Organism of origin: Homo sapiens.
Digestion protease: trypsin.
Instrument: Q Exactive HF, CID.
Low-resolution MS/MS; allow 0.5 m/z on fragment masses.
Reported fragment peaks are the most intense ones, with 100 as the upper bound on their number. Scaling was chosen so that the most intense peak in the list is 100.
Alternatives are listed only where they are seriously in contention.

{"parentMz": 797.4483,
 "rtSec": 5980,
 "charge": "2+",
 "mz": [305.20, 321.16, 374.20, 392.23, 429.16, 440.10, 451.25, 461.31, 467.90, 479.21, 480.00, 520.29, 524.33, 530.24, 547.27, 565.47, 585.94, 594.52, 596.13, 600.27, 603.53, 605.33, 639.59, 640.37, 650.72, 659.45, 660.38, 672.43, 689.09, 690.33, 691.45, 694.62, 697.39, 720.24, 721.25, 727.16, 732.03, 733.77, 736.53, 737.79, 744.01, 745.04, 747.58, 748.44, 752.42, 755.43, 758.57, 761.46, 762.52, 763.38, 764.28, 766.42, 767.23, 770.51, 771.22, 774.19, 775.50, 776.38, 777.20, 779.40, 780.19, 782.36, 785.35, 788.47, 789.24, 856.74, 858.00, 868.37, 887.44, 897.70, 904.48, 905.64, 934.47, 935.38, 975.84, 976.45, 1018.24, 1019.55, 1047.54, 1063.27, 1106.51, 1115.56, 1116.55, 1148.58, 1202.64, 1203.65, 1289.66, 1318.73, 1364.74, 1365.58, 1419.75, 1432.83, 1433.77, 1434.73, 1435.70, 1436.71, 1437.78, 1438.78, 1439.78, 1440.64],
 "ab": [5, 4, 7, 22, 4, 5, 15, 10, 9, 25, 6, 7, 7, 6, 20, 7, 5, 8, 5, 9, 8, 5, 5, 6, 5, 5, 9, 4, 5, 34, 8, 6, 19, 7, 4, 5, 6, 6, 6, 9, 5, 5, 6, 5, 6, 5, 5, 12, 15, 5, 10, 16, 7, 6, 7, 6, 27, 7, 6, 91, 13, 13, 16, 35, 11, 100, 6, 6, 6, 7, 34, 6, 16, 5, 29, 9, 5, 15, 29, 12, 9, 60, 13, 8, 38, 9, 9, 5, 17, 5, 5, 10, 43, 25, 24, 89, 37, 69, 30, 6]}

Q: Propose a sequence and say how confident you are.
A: (tmtpro)-SSPNPFITGLTR
Probability: 99%

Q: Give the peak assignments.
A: 1115.56: y10, 1202.64: y11, 788.47: prec-H2O(2+), 690.33: b4, 904.48: y8, 1047.54: b7, 479.21: b2, 392.23: b1, 547.27: y5, 934.47: b6, 1019.55: a7, 451.25: a2, 1116.55: y10 13C, 461.31: b2-H2O, 1203.65: y11 13C, 660.38: y6, 691.45: b4 13C, 1148.58: b8, 530.24: y5-NH3, 887.44: y8-NH3, 905.64: y8 13C, 1419.75: b11, 935.38: b6 13C, 1318.73: b10, 429.16: y4-NH3, 672.43: b4-H2O